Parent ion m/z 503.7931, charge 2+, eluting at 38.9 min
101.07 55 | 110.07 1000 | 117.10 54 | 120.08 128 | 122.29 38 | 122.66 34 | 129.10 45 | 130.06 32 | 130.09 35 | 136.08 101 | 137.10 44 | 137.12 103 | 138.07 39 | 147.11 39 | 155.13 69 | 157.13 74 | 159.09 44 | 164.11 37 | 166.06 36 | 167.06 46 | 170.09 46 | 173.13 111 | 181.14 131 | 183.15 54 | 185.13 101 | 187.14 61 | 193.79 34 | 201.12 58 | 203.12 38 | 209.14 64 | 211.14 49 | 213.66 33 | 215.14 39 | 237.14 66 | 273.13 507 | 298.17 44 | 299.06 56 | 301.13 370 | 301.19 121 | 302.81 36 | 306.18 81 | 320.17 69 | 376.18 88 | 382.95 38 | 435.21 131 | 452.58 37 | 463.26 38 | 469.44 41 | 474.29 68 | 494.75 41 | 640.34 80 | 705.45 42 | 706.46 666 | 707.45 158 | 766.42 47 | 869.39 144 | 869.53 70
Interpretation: HYPLTTLR(+6) - doubtful
Marked peaks:
- 181.14: y1
- 706.46: y6
- 869.53: y7
- 301.13: b2
- 164.11: y1-NH3
- 273.13: a2
- 183.15: int. PL-CO
- 187.14: int. LT-CO
- 211.14: int. PL
- 215.14: int. LT
- 110.07: imm. H
- 136.08: imm. Y

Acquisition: Organism of origin: Homo sapiens. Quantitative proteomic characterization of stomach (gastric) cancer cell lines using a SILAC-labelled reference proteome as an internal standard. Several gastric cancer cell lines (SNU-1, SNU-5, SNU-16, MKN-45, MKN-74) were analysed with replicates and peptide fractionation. Experimental condition: strain: SNU-1; material: cells; health: stomach cancer; fraction: fraction 7. The peptides result from digestion with trypsin. Fragmentation by HCD; spectra measured on Q Exactive.